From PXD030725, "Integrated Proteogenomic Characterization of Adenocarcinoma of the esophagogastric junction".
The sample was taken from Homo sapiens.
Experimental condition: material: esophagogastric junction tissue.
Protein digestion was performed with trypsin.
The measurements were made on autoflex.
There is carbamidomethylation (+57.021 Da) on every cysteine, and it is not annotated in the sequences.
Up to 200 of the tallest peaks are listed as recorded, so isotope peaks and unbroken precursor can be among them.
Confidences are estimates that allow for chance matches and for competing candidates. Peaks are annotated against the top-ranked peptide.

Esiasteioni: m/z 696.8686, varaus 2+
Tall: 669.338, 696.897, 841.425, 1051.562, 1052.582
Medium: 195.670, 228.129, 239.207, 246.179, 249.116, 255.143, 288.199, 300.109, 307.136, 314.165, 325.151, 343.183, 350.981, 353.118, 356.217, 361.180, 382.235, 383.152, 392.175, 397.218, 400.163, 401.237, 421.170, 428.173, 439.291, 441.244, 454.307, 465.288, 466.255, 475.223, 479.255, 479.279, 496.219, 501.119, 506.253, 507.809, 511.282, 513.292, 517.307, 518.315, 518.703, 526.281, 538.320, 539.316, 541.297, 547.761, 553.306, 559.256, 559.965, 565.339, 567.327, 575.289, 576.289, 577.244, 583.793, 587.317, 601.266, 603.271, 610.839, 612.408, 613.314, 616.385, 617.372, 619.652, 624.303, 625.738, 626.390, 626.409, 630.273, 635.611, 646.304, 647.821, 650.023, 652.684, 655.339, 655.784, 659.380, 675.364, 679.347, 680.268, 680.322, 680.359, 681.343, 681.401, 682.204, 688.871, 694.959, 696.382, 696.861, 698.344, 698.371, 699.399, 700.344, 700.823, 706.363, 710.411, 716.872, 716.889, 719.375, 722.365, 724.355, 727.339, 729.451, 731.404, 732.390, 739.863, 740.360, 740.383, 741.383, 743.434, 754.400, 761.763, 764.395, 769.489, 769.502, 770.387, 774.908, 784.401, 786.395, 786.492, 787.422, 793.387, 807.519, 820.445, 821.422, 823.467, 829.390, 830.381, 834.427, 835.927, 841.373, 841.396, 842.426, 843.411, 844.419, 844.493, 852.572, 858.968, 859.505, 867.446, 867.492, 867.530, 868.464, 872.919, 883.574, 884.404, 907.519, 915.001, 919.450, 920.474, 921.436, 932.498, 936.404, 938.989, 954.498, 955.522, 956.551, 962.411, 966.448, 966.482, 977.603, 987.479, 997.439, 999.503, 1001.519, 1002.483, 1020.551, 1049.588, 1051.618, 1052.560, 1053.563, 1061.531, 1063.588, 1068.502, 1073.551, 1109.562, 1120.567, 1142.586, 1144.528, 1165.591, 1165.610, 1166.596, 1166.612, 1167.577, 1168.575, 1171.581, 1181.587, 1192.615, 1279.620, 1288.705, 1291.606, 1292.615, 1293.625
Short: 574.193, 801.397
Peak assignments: 288.20 -> y(2); 669.34 -> y(5); 740.38 -> y(6); 841.43 -> y(7); 954.50 -> y(8); 1051.56 -> y(9); 526.28 -> y(9) 2+; 1165.61 -> y(10); 722.37 -> y(6)-H2O; 325.15 -> b(3)-NH3; 741.38 -> y(6) isotope; 842.43 -> y(7) isotope; 1052.56 -> y(9) isotope; 1166.61 -> y(10) isotope
Plausible peptides:
* NINPLTAMSYLR	confident
Theoretical neutral mass: 1391.7231 Da
Precursor mass error: -0.3 ppm
Matched intensity: 15%
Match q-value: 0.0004
Species: Homo sapiens
Precursor neutral mass: 1391.723 Da
Order not shown by the fragments: N1-I2, M8-Y10, L11-R12